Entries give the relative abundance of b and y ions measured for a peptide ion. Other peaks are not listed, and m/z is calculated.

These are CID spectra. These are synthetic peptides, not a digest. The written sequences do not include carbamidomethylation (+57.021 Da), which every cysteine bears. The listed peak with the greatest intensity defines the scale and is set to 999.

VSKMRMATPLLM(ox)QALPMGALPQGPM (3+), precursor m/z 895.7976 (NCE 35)
304.133 20 y3
453.238 10 b8^2
529.244 240 y5
558.307 20 b10^2
614.849 40 b11^2
642.328 40 y6
688.367 40 b12^2
752.396 20 b13^2
770.387 20 y8
787.914 80 b14^2
804.422 40 b7
844.456 340 b15^2
905.470 30 b8
958.503 30 b17^2
987.014 20 b18^2
998.480 220 y10
1022.532 80 b19^2
1079.074 999 b20^2
1111.564 30 y11
1120.575 10 y21^2
1127.601 30 b21^2
1182.601 20 y12
1191.630 290 b22^2
1220.141 340 b23^2
1250.142 20 y23^2
1268.667 20 b24^2
1293.658 20 y24^2
1310.660 10 y13
1457.695 10 y14

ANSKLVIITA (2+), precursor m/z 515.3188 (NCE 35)
186.087 20 b2
191.103 250 y2
304.187 150 y3
363.729 20 b7^2
401.214 40 b4
417.271 160 y4
420.271 110 b8^2
422.779 30 y8^2
470.795 999 b9^2
479.800 60 y9^2
613.367 260 b6
629.423 30 y6
726.451 390 b7
757.518 10 y7
839.535 739 b8
844.550 60 y8

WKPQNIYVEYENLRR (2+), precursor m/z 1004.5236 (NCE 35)
540.293 40 b4
558.347 60 y4
677.859 10 y10^2
687.390 20 y5
734.881 30 y11^2
767.420 20 b6
839.417 90 b13^2
847.436 999 y13^2
850.453 140 y6
911.484 90 y14^2
930.483 290 b7
979.496 30 y7
1029.552 10 b8
1078.564 20 y8
1158.594 50 b9
1241.627 30 y9
1354.711 20 y10
1450.700 50 b11
1468.754 20 y11
1677.827 80 b13
1693.866 30 y13
1833.928 70 b14

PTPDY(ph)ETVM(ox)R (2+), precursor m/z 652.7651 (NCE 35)
199.108 10 b2
322.154 10 y2
411.187 10 b4
522.270 30 y4
553.715 999 y8^2
604.239 70 y9^2
894.343 50 y6
1009.370 20 y7
1106.422 160 y8

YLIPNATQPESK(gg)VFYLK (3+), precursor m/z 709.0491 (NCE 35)
277.155 90 b2
390.239 40 b3
612.835 20 y9^2
868.454 999 y14^2
924.996 70 y15^2
1224.662 10 y9

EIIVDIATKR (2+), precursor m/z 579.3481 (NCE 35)
175.119 20 y1
243.134 110 b2
294.695 10 y5^2
303.214 20 y2
352.208 30 y6^2
356.218 70 b3
401.743 90 y7^2
404.262 60 y3
455.286 10 b4
458.285 360 y8^2
475.299 160 y4
514.827 60 y9^2
570.313 999 b5
588.383 190 y5
703.410 370 y6
802.478 310 y7
915.562 150 y8

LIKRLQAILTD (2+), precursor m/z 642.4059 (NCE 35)
227.175 40 b2
235.092 110 y2
312.731 30 b5^2
348.177 110 y3
355.270 20 b3
376.761 20 b6^2
412.279 80 b7^2
461.261 70 y4
468.821 330 b8^2
511.371 559 b4
525.363 999 b9^2
529.322 160 y9^2
532.298 40 y5
575.887 749 b10^2
585.864 30 y10^2
624.456 170 b5
752.514 250 b6
823.551 330 b7
929.541 70 y8
936.635 739 b8
1049.719 240 b9
1057.636 70 y9

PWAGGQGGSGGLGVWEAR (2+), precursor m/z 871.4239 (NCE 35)
246.156 50 y2
284.139 220 b2
355.176 160 b3
375.199 120 y3
412.198 60 b4
469.219 40 b5
544.778 40 y11^2
561.278 619 y4
597.278 180 b6
637.318 60 y13^2
654.299 40 b7
660.346 100 y5
665.829 20 y14^2
694.339 70 y15^2
711.321 30 b8
717.368 599 y6
729.858 140 y16^2
798.353 100 b9
822.898 250 y17^2
830.452 140 y7
855.374 30 b10
887.473 170 y8
912.396 20 b11
944.495 400 y9
1025.480 120 b12
1031.527 240 y10
1082.501 40 b13
1088.548 340 y11
1145.570 999 y12
1181.570 230 b14
1273.628 170 y13
1330.650 220 y14
1367.649 70 b15
1387.671 569 y15
1458.708 849 y16
1496.692 130 b16
1567.729 50 b17
1644.788 10 y17

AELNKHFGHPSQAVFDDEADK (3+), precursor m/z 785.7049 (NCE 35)
231.613 12 y4^2
262.140 70 y2
278.658 12 b5^2
314.171 46 b3
333.177 116 y3
347.188 23 b6^2
428.214 58 b4
449.233 12 b8^2
462.219 209 y4
469.709 23 y8^2
505.227 23 y9^2
517.762 360 b9^2
556.309 81 b5
566.288 81 b10^2
569.257 46 y10^2
577.246 314 y5
609.804 163 b11^2
612.773 46 y11^2
661.299 859 y12^2
673.834 197 b12^2
692.273 244 y6
693.368 186 b6
709.352 337 b13^2
729.828 151 y13^2
758.339 279 y14^2
758.886 720 b14^2
831.873 441 y15^2
839.342 569 y7
840.436 349 b7
889.934 430 b16^2
897.458 116 b8
900.403 999 y16^2
938.410 465 y8
947.448 430 b17^2
964.450 244 y17^2
1009.447 407 y9
1011.969 407 b18^2
1021.472 221 y18^2
1034.517 906 b9
1047.487 221 b19^2
1078.014 197 y19^2
1105.001 523 b20^2
1131.569 23 b10
1137.506 151 y10
1218.601 12 b11
1224.538 163 y11
1321.591 441 y12
1515.671 23 y14
1516.766 23 b14

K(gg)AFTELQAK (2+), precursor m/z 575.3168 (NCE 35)
218.150 50 y2
314.182 280 b2
346.208 40 y3
459.293 180 y4
461.251 280 b3
562.298 60 b4
588.335 90 y5
689.383 360 y6
691.341 90 b5
804.425 70 b6
836.451 999 y7
907.488 110 y8
932.484 110 b7
1003.521 70 b8

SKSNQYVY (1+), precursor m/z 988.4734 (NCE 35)
417.209 20 b4
545.268 100 b5
572.271 10 y4
708.331 250 b6
773.346 60 y6
807.400 999 b7

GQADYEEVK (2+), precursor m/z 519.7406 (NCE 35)
186.087 210 b2
246.181 50 y2
257.124 110 b3
372.151 50 b4
375.224 30 y3
427.201 20 y7^2
491.230 30 y8^2
504.266 70 y4
535.215 20 b5
664.257 30 b6
667.330 140 y5
782.357 340 y6
793.300 50 b7
853.394 999 y7
892.368 80 b8

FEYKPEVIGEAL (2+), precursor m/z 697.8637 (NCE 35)
203.139 40 y2
277.118 110 b2
332.182 10 y3
389.203 110 y4
440.182 100 b3
447.224 10 b7^2
502.287 180 y5
503.766 40 b8^2
532.277 40 b9^2
559.808 50 y10^2
568.277 150 b4
596.798 450 b10^2
601.356 40 y6
624.330 40 y11^2
632.316 999 b11^2
665.329 30 b5
730.398 20 y7
794.372 40 b6
827.451 150 y8
893.440 300 b7
955.546 50 y9
1006.524 460 b8
1063.546 60 b9
1118.609 160 y10
1192.589 240 b10
1263.626 30 b11